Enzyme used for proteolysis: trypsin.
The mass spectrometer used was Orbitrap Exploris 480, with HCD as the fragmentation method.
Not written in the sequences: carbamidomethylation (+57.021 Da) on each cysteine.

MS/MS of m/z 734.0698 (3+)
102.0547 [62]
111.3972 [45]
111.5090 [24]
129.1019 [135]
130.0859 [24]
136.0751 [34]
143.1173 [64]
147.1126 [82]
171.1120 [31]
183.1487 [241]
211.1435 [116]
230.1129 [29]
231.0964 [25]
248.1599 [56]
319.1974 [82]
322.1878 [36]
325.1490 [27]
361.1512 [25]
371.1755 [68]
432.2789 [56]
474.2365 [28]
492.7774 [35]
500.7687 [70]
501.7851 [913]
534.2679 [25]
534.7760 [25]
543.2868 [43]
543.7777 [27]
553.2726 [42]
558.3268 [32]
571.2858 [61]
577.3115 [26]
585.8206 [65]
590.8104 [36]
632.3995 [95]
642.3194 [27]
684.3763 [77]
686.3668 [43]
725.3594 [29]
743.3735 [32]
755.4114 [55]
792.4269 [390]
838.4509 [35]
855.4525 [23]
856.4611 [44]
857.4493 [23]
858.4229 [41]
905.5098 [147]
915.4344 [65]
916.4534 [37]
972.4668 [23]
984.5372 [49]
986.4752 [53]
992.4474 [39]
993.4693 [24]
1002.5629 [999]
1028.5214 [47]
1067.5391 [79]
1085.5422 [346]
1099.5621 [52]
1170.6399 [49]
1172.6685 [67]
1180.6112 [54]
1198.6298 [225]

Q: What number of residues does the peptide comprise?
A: Peptide length = 21 residues.

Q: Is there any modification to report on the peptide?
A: No reportable modification.

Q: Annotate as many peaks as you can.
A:
y1 +K 147.1126
y2 +T 248.1599
y3 +A 319.1974
y4 +I 432.2789
y6 +SL 632.3995
y7 +C 792.4269
y8 +I 905.5098
y9 +P 1002.5629
y9 2+ 501.7851
y10 2+ +L 558.3268
y11 +G 1172.6685
b6 686.3668
b8 +GD 858.4229
b9 +G 915.4344
b10 +L 1028.5214
b11 +G 1085.5422
b12 +L 1198.6298
y1-H2O 129.1019
y1-NH3 130.0859
y9-H2O 2+ 492.7774
b2-NH3 211.1435
b11-H2O 1067.5391
b11-H2O 2+ 534.2679
b12-H2O 1180.6112
b12-H2O 2+ 590.8104
a12 1170.6399
int. GL-CO 143.1173
int. GL 171.1120
int. TE 231.0964
int. ICS 361.1512
int. PIC 371.1755
int. ICSL 474.2365
int. PICSL 571.2858
int. PICSLI 684.3763
imm(E) 102.0547

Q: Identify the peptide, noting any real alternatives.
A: VKDLTEGDGLGLPICSLIATK
Reliability: very high, 99%
Could also be: none found